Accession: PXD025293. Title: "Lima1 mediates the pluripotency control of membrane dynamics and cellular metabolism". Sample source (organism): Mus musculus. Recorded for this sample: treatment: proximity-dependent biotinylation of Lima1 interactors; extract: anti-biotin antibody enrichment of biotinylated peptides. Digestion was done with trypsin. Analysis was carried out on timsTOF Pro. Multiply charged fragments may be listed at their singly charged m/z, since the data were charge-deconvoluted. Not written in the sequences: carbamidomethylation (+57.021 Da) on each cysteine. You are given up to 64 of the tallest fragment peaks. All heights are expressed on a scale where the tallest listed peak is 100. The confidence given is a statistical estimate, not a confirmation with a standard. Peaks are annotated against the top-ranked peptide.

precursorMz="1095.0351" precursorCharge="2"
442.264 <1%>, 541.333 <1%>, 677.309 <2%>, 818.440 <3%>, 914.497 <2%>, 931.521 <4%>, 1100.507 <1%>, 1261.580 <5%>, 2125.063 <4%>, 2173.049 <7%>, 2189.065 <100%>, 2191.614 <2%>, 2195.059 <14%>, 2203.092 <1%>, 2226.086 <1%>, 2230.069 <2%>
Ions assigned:
| m/z | ion |
|---|---|
| 2189.07 | precursor |
Peptide: THGTGIM(+15.99)NTTVNFTYQFLK
Estimated confidence: 60%
Other contenders: something unlisted - 40%